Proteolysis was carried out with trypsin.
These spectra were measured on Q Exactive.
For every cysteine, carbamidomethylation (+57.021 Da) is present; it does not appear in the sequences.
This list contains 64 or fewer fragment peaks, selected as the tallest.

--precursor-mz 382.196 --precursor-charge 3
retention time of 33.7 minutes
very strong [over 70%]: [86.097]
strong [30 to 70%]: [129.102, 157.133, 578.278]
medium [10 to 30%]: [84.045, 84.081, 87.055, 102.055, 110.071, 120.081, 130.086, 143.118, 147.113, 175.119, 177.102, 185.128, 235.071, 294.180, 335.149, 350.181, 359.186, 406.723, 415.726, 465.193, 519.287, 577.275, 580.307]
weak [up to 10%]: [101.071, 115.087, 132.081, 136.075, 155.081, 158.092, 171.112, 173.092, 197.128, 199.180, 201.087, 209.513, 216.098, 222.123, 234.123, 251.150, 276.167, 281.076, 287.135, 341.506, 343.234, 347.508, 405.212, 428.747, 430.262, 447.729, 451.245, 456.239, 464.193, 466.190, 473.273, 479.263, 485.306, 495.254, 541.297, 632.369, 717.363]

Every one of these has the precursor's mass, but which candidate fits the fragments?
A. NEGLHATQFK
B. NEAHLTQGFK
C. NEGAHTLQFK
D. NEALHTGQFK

Select D (NEALHTGQFK).

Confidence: 0.99
Fragment matches: 147.113 y1; 294.180 y2; 479.263 y4; 580.307 y5; 717.363 y6; 359.186 y6^2; 415.726 y7^2; 451.245 y8^2; 129.102 y1-H2O; 130.086 y1-NH3; 405.212 y3-NH3; 350.181 y6-H2O^2; 406.723 y7-H2O^2; 87.055 a1; 216.098 a2; 287.135 a3; 157.133 internal AL-CO; 173.092 internal EA-CO; 185.128 internal AL; 201.087 internal EA; 251.150 internal LH; 84.045 imm(E-H2O); 84.081 imm(K-NH3); 86.097 imm(L/I); 101.071 imm(Q); 102.055 imm(E); 110.071 imm(H); 120.081 imm(F)